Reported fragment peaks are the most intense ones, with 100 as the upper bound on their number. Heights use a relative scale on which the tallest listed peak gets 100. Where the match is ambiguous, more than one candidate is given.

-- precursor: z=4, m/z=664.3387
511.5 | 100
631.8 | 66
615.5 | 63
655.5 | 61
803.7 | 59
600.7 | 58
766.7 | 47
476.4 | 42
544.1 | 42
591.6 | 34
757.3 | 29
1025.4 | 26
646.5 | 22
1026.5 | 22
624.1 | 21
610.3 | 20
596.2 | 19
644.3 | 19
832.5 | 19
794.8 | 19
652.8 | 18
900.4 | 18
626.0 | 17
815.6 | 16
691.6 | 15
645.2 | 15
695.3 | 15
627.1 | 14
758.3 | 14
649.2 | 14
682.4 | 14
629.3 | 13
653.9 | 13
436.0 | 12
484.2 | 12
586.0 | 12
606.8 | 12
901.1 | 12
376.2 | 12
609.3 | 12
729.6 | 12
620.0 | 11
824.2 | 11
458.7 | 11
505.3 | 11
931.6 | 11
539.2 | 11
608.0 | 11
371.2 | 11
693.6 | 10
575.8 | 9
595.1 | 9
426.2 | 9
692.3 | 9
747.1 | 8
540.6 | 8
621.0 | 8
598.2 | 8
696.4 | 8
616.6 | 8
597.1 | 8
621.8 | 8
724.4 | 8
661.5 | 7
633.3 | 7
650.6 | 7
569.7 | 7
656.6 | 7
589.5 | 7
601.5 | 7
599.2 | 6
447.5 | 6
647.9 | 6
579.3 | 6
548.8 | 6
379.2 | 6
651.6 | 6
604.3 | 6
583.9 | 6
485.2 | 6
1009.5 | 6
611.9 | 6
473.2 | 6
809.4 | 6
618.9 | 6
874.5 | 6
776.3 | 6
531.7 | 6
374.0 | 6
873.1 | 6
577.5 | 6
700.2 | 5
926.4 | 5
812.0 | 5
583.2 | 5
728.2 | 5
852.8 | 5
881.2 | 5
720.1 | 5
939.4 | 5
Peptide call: (+229.16)-PVIGVNTDPERS(+79.97)EGHLC(+57.02)LPVR
Match confidence: 95%
Next best: (+229.16)-PVIGVNT(+79.97)DPERSEGHLC(+57.02)LPVR 5%
PTMs: a TMT 6/10/11-plex tag on the N-terminus, phosphorylation on S12 and carbamidomethylation on C17
Monoisotopic mass: 2653.3250 Da
Precursor mass error: +0.3 ppm
Share of listed intensity explained: 32%
Taxon: Mus musculus
Residues the ladder does not order: P1-V2, V5-N6, T7-D8, E10-E13, G14-H15, P19-R21
Fragment ions, taking the likeliest candidate: 371.2 -> y(3) | 426.2 -> b(2) | 476.4 -> y(8)^2+ | 484.2 -> y(4) | 539.2 -> b(3) | 544.1 -> y(13)^3+ | 596.2 -> b(4) | 597.1 -> b(4) isotope | 600.7 -> b(15)-H3PO4^3+ | 644.3 -> y(5) | 695.3 -> b(5) or b(11)-H2O^2+ | 757.3 -> y(6) | 758.3 -> y(6) isotope | 766.7 -> y(12)^2+ | 803.7 -> b(13)-H3PO4^2+ | 809.4 -> b(6) | 815.6 -> y(13)^2+ | 900.4 -> b(15)-H3PO4^2+ | 1009.5 -> y(18)-H3PO4^2+ | 1025.4 -> b(8) | 1026.5 -> b(8) isotope

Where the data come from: Sample species: Mus musculus. Experimental condition: strain: Collaborative Cross strains (mixed in multiplex); material: liver; treatment: fasted 6 hours; extract: Fe-NTA phosphopeptide enrichment; multiplexed samples: male and female mice of 58 Collaborative Cross strains plus pooled reference. Protein digestion was performed with trypsin. Fragmentation = CID. Expect fragment mass errors of up to 0.5 m/z.